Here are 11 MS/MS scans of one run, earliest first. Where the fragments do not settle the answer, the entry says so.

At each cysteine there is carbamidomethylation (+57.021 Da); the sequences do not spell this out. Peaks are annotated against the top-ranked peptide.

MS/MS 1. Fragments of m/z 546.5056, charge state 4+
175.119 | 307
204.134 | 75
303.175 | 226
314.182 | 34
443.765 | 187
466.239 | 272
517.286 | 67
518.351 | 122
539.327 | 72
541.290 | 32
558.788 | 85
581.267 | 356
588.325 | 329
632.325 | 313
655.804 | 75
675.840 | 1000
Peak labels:
175.119: y1
303.175: y3
466.239: y4
581.267: y5
517.286: b5
588.325: b6
655.804: b12++
Peptide matches:
#1 GRFVGAYNDKDSYQDYAGR selected as M+1 [0.90]
Modifications: none | Cleavages seen: 7 of 18 | From protein: Outer membrane ferripyoverdine receptor FpvA, TonB-dependent (fpvA, Q88F81) | Order not shown by the fragments: G1-G5, Y7-S12, Y13-Q14, A17-G18

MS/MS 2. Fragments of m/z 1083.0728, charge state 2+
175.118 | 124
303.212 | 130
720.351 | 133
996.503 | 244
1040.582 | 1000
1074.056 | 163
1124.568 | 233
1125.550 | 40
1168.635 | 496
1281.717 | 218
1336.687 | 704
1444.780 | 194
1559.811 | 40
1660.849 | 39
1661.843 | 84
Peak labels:
175.118: y1
303.212: y2
1040.582: y9
1168.635: y10
1281.717: y11
1444.780: y12
1559.811: y13
1660.849: y14
720.351: b6
996.503: b8
1124.568: b9
1661.843: b14
1074.056: p-NH3++
Peptide matches:
#1 VKEFTDYIQPNVQVAEKR selected as M+1 [0.99]
Modifications: none | Cleavages seen: 9 of 17 | From protein: Methionine ABC transporter, periplasmic binding protein (metQ, Q88RL7) | Order not shown by the fragments: V1-F4, P10-V14, A15-E16

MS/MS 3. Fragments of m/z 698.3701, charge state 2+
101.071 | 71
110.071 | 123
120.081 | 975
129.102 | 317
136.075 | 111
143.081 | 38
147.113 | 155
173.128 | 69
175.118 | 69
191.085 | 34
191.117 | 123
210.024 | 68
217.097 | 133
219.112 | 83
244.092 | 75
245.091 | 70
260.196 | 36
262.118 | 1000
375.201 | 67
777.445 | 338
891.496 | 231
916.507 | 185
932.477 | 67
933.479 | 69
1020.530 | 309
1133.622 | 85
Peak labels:
147.113: y1
260.196: y2
777.445: y6
891.496: y7
1020.530: y8
1133.622: y9
262.118: b2
375.201: b3
129.102: y1-H2O
245.091: b2-NH3
244.092: internal EN
120.081: immonium F
136.075: immonium Y
Peptide matches:
#1 FNIENPYEKLK selected as M+1 [0.99]
Modifications: none | Cleavages seen: 6 of 10 | From protein: Adenylosuccinate lyase (purB, Q88FR7) | Order not shown by the fragments: F1-N2, P6-K9

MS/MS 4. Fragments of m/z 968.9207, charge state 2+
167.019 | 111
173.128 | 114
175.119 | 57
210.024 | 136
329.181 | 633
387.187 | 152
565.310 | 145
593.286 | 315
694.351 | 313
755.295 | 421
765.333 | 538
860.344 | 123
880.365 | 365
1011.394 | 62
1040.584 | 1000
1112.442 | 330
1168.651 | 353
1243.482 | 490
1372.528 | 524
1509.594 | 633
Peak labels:
175.119: y1
593.286: y5
765.333: y7
880.365: y8
1011.394: y9
1112.442: y10
1243.482: y11
1372.528: y12
1509.594: y13
755.295: y13++
329.181: b3
565.310: b5
694.351: b6
860.344: y15-NH3++
173.128: a2
Peptide matches:
#1 TVQVHEMTMN(deam)GDVMGMR [0.99]
Modifications: deamidation on N10 | Cleavages seen: 10 of 16 | From protein: Transporter (PP_2380, Q88KB0) | Order not shown by the fragments: T1-Q3, G11-D12, V13-M16

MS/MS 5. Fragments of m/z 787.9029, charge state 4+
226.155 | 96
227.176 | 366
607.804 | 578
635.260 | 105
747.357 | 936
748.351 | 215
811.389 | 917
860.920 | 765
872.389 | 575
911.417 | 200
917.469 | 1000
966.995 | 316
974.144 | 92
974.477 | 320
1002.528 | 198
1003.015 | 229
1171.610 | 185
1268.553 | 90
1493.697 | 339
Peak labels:
635.260: y5
748.351: y6
911.417: y7
1268.553: y10
1493.697: y12
747.357: y12++
811.389: y14++
860.920: y15++
917.469: y16++
966.995: y17++
1002.528: y18++
974.144: y26+++
227.176: b2
607.804: b11++
226.155: internal PK
974.477: y26+++ 13C
Peptide matches:
#1 ILDSKDQNTQAVLVGAPKLEDYLDEESR selected as M+2 [0.90]
Modifications: none | Cleavages seen: 11 of 27 | From protein: Histidine--tRNA ligase (hisS, Q88PJ6) | Order not shown by the fragments: D3-Q10, G15-A16, P17-K18, L19-D21, D24-R28

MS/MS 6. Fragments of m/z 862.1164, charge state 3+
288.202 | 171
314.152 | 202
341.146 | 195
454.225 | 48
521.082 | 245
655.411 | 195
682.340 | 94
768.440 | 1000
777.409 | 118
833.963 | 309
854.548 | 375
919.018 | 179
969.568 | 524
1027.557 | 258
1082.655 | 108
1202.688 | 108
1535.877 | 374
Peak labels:
655.411: y7
854.548: y9
969.568: y10
1082.655: y11
1535.877: y15
768.440: y15++
833.963: y16++
919.018: y18++
314.152: b3-H2O
341.146: internal PQD
682.340: internal PQDLIN(deam)
Peptide matches:
#1 LSMAESEGLMPQDLIN(deam)AKPVAAAVK [0.90]
Modifications: deamidation on N16 | Cleavages seen: 7 of 24 | From protein: DNA-directed RNA polymerase subunit beta (rpoB, Q88QP2) | Order not shown by the fragments: L1-E7, G8-L9, P11-L14, A17-K18, P19-K25

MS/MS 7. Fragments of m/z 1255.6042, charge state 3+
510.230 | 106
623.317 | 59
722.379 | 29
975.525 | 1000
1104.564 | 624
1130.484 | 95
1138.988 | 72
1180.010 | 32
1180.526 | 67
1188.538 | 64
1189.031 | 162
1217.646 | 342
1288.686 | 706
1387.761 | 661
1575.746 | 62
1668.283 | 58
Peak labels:
510.230: y4
623.317: y5
722.379: y6
975.525: y9
1104.564: y10
1217.646: y11
1288.686: y12
1387.761: y13
1575.746: b15
1138.988: b21++
1188.538: b22++
1130.484: b21-NH3++
1180.010: b22-NH3++
1189.031: b22++ 13C
Peptide matches:
#1 VVETGGNSFAAEREQWDDGNNVVAIEPGVVIGYDR selected as M+2 [0.30]
#2 VVETGGNSFAAEREQWDDGNNVVALEPGVVIGYDR selected as M+2 [0.30]
#3 VVETGGNSFAAEREQWDDGN(deam)NVVAIEPGVVIGYDR selected as M+1 [0.15]
#4 VVETGGNSFAAEREQWDDGNN(deam)VVAIEPGVVIGYDR selected as M+1 [0.05]
#5 none of these [0.20]

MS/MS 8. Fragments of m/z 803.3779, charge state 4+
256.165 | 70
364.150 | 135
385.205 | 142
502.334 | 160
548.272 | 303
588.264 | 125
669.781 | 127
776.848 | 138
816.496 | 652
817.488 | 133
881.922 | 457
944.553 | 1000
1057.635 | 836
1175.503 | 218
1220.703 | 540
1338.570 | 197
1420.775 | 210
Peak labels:
1175.503: y10
588.264: y10++
1338.570: y11
669.781: y11++
776.848: y13++
881.922: y15++
Peptide matches:
#1 LGKELWTDMGEGEPLTLYAAYNEHDEAR selected as M+2 [0.60]
#2 none of these [0.40]

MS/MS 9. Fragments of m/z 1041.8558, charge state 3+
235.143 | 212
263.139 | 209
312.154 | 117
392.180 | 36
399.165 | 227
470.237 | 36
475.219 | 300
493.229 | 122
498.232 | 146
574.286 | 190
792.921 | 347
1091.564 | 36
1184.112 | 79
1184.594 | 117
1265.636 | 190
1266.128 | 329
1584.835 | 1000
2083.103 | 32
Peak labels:
1584.835: y14
792.921: y14++
1184.112: y21++
1265.636: y22++
263.139: b2
392.180: b3
493.229: b4
475.219: b4-H2O
574.286: b5-H2O
235.143: a2
312.154: internal VPD
399.165: internal PDW
498.232: internal VPDW
1266.128: y22++ 13C
Peptide matches:
#1 YVETVYGEVPDWVPLEENGVKFEAPVR selected as M+2 [0.60]
#2 none of these [0.40]

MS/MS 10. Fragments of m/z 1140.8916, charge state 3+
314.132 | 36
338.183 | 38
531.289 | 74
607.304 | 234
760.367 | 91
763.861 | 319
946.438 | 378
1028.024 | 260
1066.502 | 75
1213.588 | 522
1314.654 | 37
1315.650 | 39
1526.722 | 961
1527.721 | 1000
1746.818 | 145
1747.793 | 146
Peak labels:
531.289: y4
760.367: y6
946.438: y7
1213.588: y10
607.304: y10++
1314.654: y11
1526.722: y13
763.861: y13++
1746.818: y15
1315.650: y11 13C
1527.721: y13 13C
Peptide matches:
#1 ASAGLILSEATSVSPMGVGYPDTPGIWNDEQVR selected as M+3 [0.60]
#2 none of these [0.40]

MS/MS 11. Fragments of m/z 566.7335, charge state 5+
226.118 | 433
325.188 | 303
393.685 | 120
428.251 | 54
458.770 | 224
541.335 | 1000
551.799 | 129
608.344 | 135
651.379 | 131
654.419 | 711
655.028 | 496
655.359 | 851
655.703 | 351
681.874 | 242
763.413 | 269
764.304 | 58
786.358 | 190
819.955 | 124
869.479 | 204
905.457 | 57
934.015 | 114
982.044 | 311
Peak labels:
651.379: y5
458.770: y7++
551.799: y9++
608.344: y10++
681.874: y11++
763.413: y12++
819.955: y13++
869.479: y14++
982.044: y16++
655.028: y16+++
428.251: b4
541.335: b5
654.419: b6
226.118: internal PQ
325.188: internal PQV
655.359: y16+++ 13C
Peptide matches:
#1 KGIELIPLPQVIYFIADHKYVTLR selected as M+3 [0.99]
Modifications: none | Cleavages seen: 12 of 23 | From protein: Positive alginate biosynthesis regulatory protein (algR, Q88RE6) | Order not shown by the fragments: K1-E4, P7-L8, P9-Q10, A16-D17, H18-K19, Y20-R24

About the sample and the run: The sample is from Pseudomonas putida KT2440. Sample details: strain: PaW85 (KT2440 isogenic); material: whole cells; genotype: rluA deletion; medium: M9 glucose + casamino acids; time: mid-log phase. Digestion protease: trypsin. The peptides were measured on LTQ Orbitrap XL.